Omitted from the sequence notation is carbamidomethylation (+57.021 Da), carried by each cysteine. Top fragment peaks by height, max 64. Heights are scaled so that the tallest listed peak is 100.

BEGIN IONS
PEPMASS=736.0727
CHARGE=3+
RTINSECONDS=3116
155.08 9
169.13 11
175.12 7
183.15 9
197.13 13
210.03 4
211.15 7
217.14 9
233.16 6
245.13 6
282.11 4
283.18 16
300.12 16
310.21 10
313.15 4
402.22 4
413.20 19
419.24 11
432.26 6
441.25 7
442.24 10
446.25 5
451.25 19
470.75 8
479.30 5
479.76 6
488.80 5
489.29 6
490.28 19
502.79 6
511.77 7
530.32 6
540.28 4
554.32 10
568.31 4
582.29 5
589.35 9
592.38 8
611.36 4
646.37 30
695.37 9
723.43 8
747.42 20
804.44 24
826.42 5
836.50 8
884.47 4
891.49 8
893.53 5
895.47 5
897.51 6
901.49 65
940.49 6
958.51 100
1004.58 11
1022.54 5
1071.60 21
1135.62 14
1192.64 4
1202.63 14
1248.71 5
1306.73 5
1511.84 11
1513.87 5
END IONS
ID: LPSDPGKPVIMIGPGTGVAPFR
Match probability: 99%
Modified residues: none
Calculated monoisotopic mass: 2205.1980 Da
Precursor error: -0.8 ppm
Share of listed intensity explained: 85%
Cleavages seen: 15 of 21
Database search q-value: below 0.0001
Protein: NADPH--cytochrome P450 reductase (cprA, A0A4U9EIA7)
Precursor neutral mass: 2205.196 Da
Residues the ladder does not order: L1-P2, S3-D4, P5-K7, P8-V9, P20-F21
Labelled peaks:
int. PG: 155.08
int. PV-CO: 169.13
y1: 175.12
a2: 183.15
int. PV: 197.13
b2: 211.15
int. IM-CO: 217.14
int. IM: 245.13
int. PSD-H2O: 282.11
int. PGK: 283.18
int. PSD: 300.12
int. PVI: 310.21
int. GPGT: 313.15
y3-NH3: 402.22
b4: 413.20
y3: 419.24
int. PVIM: 441.25
y9-H2O²⁺: 442.24
b9²⁺: 446.25
y9²⁺: 451.25
y10-H2O²⁺: 470.75
int. PGKPV: 479.30
y10²⁺: 479.76
y4: 490.28
b10²⁺: 502.79
b11²⁺: 568.31
int. PSDPGK: 582.29
y5: 589.35
int. PGKPVI: 592.38
int. PVIMIG: 611.36
y6: 646.37
b7: 695.37
y7: 747.42
y8: 804.44
y9-NH3: 884.47
b9: 891.49
y18²⁺: 897.51
y9: 901.49
y10: 958.51
b10: 1004.58
y11: 1071.60
b11: 1135.62
y12: 1202.63
b12: 1248.71
y15: 1511.84

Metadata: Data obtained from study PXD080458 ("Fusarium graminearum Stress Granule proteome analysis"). The sample comes from Fusarium graminearum. Enzymatic digestion was performed using trypsin. Data acquired on Q Exactive.